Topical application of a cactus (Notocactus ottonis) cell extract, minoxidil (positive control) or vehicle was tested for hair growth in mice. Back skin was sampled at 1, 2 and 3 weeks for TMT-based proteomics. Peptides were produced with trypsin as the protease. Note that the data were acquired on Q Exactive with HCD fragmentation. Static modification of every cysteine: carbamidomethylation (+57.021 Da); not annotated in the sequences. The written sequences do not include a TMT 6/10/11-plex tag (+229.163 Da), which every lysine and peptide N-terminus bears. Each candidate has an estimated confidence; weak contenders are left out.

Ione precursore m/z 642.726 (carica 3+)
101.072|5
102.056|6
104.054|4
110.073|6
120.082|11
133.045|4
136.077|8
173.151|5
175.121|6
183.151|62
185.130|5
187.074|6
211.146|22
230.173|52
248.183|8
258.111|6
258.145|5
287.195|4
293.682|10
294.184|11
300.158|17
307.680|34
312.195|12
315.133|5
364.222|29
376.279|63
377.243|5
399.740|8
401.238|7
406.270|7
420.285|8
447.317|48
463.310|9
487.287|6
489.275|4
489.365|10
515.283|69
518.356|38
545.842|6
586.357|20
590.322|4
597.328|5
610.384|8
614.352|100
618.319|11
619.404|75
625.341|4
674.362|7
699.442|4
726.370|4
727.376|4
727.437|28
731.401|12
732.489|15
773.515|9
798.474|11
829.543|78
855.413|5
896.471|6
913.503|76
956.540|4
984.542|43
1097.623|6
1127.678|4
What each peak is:
- b4, 614.352
- y6, 829.543
- b7, 913.503
- y4, 619.404
- b3, 515.283
- y1, 376.279
- IP-CO internal, 183.151
- intact tag, 230.173
- y2, 447.317
- b8, 984.542
- y3, 518.356
- b5, 727.437
- IP internal, 211.146
- a4, 586.357
- LAD internal, 300.158
- y5, 732.489
- PIT internal, 312.195
- b6, 798.474
- PIT-H2O internal, 294.184
- y6-H2O++, 406.270
- b2, 401.238
- ADA internal, 258.111
- a3, 487.287
- b7-NH3, 896.471
- b9, 1097.623
- AD internal, 187.074
- LA internal, 185.130
- b4-NH3, 597.328
- a8, 956.540
- a5, 699.442
- b1, 287.195
Assignment: GNNVLADAIPITAAK
Reliability: 99%
Calculated monoisotopic mass: 1925.1352 Da | Explained intensity: 77% | Backbone bonds with an ion: 14 of 14 | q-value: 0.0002 | Residues the ladder does not order: none